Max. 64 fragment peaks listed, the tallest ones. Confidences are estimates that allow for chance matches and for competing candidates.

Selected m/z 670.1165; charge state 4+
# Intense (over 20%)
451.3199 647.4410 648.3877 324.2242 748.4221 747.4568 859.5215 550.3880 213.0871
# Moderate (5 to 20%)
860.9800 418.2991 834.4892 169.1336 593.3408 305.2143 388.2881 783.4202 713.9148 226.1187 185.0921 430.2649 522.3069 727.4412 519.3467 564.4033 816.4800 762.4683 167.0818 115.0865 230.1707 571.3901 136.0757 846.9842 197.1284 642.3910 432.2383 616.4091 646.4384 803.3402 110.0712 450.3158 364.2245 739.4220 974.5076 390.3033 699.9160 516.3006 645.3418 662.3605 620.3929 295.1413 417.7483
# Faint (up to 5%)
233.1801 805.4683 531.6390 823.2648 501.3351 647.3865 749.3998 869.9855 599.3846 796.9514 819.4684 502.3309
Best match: [TMTpro]-ITEVSC[Carbamidomethyl]K[TMTpro]S[Phospho]PQPDPVK[TMTpro]
Match confidence: secure
Alternatives: none in contention
Modifications: a TMTpro tag on the N-terminus, carbamidomethylation on C6, a TMTpro tag on K7, phosphorylation on S8 and a TMTpro tag on K15 | Monoisotopic mass: 2676.4379 Da | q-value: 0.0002 | From protein: Proliferation marker protein Ki-67 (MKI67, P46013) | Position in protein: 1976-1990 | Order taken from the database: C6-K7, S8-Q10
Peak labels: 451.32 [y1]; 550.39 [y2]; 647.44 [y3]; 324.22 [y3 2+]; 762.47 [y4]; 859.52 [y5]; 430.26 [y5 2+]; 418.30 [b1]; 519.35 [b2]; 648.39 [b3]; 747.46 [b4]; 834.49 [b5]; 713.91 [b7 2+]; 501.34 [b2-H2O]; 816.48 [b5-H2O]; 748.42 [b8-H3PO4 2+]; 796.95 [b9-H3PO4 2+]; 860.98 [b10-H3PO4 2+]; 390.30 [a1]; 620.39 [a3]; 169.13 [int. PV-CO]; 185.09 [int. PD-CO]; 197.13 [int. PV]; 213.09 [int. PD]; 226.12 [int. PQ]; 593.34 [int. C[Carbamidomethyl]K[TMTpro]]; 305.21 [tag ion]

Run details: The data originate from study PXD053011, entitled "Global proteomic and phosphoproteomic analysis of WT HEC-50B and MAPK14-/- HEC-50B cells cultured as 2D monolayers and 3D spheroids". Taxonomy: Homo sapiens. Sample conditions: strain: HEC-50B; material: cells; time: 12 days culture; extract: phosphopeptides (Fe-NTA enrichment); mixed conditions: wild type and MAPK14 knockout, 2D monolayer and 3D spheroid; fraction: 1. Protease for the digest: trypsin. Precursors were fragmented using HCD; instrument: Orbitrap Exploris 480.